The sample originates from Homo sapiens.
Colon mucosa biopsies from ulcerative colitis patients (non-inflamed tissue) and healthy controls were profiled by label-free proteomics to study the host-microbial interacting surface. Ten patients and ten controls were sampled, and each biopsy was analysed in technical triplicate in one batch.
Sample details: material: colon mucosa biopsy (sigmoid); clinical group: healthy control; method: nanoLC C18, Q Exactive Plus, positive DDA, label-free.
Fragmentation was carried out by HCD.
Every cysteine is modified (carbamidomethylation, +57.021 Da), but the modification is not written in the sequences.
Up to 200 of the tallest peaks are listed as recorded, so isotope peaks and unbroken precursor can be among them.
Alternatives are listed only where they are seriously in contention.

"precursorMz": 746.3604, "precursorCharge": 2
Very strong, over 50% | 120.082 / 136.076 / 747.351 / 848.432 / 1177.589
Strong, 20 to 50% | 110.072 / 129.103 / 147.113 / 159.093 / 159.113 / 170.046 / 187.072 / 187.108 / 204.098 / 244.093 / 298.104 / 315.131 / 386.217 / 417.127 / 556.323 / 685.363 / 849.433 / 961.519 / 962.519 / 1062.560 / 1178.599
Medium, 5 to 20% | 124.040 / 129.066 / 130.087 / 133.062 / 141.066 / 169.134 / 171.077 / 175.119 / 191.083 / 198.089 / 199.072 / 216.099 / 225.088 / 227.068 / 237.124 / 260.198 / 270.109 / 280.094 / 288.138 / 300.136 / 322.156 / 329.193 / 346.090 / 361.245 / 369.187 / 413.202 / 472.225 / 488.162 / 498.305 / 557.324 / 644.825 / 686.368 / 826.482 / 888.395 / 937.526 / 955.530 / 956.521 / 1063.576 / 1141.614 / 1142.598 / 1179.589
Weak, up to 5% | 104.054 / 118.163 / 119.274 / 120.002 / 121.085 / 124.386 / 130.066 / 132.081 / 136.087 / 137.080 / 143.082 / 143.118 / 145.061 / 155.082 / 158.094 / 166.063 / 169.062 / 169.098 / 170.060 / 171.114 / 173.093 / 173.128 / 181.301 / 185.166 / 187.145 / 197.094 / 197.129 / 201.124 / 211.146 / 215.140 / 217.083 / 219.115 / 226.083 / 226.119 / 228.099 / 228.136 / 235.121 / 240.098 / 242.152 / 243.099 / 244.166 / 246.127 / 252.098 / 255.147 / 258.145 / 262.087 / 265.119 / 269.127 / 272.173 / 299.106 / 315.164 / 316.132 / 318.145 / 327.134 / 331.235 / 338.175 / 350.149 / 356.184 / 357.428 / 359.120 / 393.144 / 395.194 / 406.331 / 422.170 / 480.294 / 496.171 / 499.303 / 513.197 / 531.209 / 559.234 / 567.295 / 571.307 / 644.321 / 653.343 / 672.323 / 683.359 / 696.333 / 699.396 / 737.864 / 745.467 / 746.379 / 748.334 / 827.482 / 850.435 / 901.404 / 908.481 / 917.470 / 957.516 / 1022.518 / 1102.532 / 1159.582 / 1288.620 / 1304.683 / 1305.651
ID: AN(+0.98)QDTIYEGIGGPR
Estimated confidence: 99%
Formula: C63H98N18O24 | Matched intensity: 46% | Protein: Collagen alpha-1(V) chain (COL5A1, P20908) | Position in protein: 436-449 | Protein's organism: Homo sapiens
Explained peaks: immonium Y 136.08; immonium Y M+1 137.08; int. GI-CO 143.12; int. GP 155.08; y1-NH3+ 158.09; b2-H2O+ 169.06; b2-NH3+ 170.05; int. GI 171.11; y1+ 175.12; b2+ 187.07; int. TI-CO 187.15; int. TI-H2O 197.13; int. DT-H2O 199.07; int. TI 215.14; int. N(+0.98)Q-CO 216.10; int. DT 217.08; int. GIG 228.14; int. N(+0.98)Q 244.09; y2-NH3+ 255.15; y2+ 272.17; b3-NH3+ 298.10; b3-NH3+ M+1 299.11; b3+ 315.13; b3+ M+1 316.13; y3+ 329.19; int. N(+0.98)QD 359.12; y4-NH3+ 369.19; y4+ 386.22; b5-H2O+ 513.20; b5+ 531.21; y6+ 556.32; y6+ M+1 557.32; y12-H2O++ 644.32; y7+ 685.36; y7+ M+1 686.37; y8+ 848.43; y8+ M+1 849.43; y8+ M+2 850.44; y9+ 961.52; y9+ M+1 962.52; y10+ 1062.56; y11-H2O+ 1159.58; y11+ 1177.59; y11+ M+1 1178.60; y12-NH3+ 1288.62; y12+ 1305.65